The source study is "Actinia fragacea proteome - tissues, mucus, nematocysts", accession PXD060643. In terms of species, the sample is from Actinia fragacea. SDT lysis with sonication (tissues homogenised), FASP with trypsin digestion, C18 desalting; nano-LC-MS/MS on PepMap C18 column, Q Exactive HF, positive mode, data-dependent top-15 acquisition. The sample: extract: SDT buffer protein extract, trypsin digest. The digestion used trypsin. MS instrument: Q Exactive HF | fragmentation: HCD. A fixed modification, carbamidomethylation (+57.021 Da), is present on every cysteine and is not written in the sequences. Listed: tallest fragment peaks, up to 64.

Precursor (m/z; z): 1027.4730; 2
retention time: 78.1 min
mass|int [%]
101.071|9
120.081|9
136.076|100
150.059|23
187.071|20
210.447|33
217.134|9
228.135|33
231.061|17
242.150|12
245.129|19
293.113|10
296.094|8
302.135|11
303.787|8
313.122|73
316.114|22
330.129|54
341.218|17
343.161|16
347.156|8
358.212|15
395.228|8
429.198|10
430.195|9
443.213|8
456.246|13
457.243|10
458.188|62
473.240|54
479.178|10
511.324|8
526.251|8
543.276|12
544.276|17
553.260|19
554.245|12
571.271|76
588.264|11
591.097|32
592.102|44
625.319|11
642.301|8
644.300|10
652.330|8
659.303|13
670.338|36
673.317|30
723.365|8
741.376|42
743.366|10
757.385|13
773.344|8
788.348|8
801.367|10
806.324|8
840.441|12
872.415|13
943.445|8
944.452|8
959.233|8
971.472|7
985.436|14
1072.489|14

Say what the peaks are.
mz,ion
101.071,Imm-Q
120.081,Imm-F
136.076,Imm-Y
150.059,y1
187.071,int DA
217.134,int PF-CO
228.135,int VQ
231.061,b2
242.150,int QL
245.129,int PF
293.113,int EY
302.135,a3
313.122,y2
316.114,int DAE
330.129,b3
341.218,int VQL
343.161,int DVQ
358.212,int PFL
429.198,int LDAE
430.195,a4
456.246,int DVQL
458.188,b4
473.240,int DPFL
479.178,int DAEY
543.276,a5
544.276,int PFLDA
553.260,b5-H2O
554.245,b5-NH3
571.271,b5
652.330,b6-H2O
670.338,b6
673.317,int PFLDAE
723.365,b7-H2O
741.376,b7
840.441,b8
985.436,y8

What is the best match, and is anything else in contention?
1) DDVQLVAVNDPFLDAEYM - 0.99

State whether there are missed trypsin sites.
Missed cleavages: none.

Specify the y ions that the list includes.
y1, y2 and y8.